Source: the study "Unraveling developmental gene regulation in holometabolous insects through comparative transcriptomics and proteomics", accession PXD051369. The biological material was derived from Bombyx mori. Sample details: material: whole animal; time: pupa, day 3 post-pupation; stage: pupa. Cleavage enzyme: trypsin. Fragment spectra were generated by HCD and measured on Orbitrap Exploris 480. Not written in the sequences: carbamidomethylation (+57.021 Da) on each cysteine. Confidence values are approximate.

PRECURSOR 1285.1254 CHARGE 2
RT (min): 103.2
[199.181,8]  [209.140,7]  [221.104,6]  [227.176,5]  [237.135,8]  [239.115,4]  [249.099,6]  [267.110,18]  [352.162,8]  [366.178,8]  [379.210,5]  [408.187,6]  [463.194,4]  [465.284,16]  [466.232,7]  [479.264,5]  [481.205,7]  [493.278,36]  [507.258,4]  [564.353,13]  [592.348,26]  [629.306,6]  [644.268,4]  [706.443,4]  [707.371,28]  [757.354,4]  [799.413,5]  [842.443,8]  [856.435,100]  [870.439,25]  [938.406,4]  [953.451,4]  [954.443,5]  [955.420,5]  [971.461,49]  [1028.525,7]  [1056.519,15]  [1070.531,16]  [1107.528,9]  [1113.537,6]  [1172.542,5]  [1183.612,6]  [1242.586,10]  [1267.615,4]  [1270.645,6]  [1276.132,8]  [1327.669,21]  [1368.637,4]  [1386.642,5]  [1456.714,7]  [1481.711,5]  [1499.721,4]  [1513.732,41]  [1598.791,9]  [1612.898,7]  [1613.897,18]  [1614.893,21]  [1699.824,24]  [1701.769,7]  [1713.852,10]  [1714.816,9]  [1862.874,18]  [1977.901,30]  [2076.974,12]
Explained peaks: 379.210: y(3), 629.306: y(5), 799.413: y(7), 856.435: y(8), 971.461: y(9), 1070.531: y(10), 1183.612: y(11), 1270.645: y(12), 1327.669: y(13), 1456.714: y(14), 1513.732: y(15), 1699.824: y(16), 1862.874: y(17), 1977.901: y(18), 2076.974: y(19), 1107.528: y(20)^2, 227.176: b(2), 493.278: b(4), 592.348: b(5), 707.371: b(6), 870.439: b(7), 1056.519: b(8), 1113.537: b(9), 1242.586: b(10), 1386.642: b(12), 1499.721: b(13), 1598.791: b(14), 953.451: y(9)-18, 954.443: y(9)-17, 1368.637: b(12)-18, 1481.711: b(13)-18, 199.181: a(2), 465.284: a(4), 564.353: a(5), 842.443: a(7), 1028.525: a(8), 209.140: internal HV-28, 237.135: internal HV, 239.115: internal EH-28, 249.099: internal EH-18, 267.110: internal EH, 352.162: internal HVD, 366.178: internal EHV, 479.264: internal IEHV, 481.205: internal EHVD
Rank 1: LIEHVDYWGEGSIVN(deam)GGLYSGFR
Reliability: 99%
Alternatives: none
Bond coverage: 17 of 22
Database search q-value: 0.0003
Observed mass: 2568.236 Da